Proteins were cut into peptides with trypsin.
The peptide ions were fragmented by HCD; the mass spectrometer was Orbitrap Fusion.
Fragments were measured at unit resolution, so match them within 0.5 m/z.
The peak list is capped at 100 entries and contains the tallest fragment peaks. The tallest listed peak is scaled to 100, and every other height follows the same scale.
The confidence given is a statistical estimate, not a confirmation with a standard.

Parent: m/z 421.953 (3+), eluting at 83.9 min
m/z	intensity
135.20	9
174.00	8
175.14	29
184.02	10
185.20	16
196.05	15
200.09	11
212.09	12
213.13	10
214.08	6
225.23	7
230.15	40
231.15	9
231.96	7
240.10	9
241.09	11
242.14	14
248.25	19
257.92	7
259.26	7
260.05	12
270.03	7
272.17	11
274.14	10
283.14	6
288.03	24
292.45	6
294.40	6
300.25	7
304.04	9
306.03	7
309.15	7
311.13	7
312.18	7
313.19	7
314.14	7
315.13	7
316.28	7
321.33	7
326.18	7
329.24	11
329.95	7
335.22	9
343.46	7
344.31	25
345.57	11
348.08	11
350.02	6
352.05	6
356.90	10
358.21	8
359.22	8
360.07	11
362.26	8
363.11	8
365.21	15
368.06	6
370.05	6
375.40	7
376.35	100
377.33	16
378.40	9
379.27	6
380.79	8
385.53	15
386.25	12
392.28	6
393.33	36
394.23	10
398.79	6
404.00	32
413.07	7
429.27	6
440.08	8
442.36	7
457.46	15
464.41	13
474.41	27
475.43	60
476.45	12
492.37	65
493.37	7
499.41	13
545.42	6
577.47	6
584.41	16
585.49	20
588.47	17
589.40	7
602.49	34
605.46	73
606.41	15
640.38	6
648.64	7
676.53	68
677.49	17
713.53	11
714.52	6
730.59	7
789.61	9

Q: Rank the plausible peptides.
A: (+229.16)-YVLALVK(+229.16) [95%]

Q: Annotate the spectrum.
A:
y1	376.35
y1 13C	377.33
b1	393.33
b1 13C	394.23
a2	464.41
y2	475.43
y2 13C	476.45
b2	492.37
b2 13C	493.37
a3	577.47
y3	588.47
y3 13C	589.40
b3	605.46
b3 13C	606.41
b4	676.53
b4 13C	677.49
b5	789.61

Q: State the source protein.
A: RNA-binding protein 26 (RBM26, Q5T8P6), residues 35 to 41.

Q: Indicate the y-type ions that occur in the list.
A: y1, y2 and y3.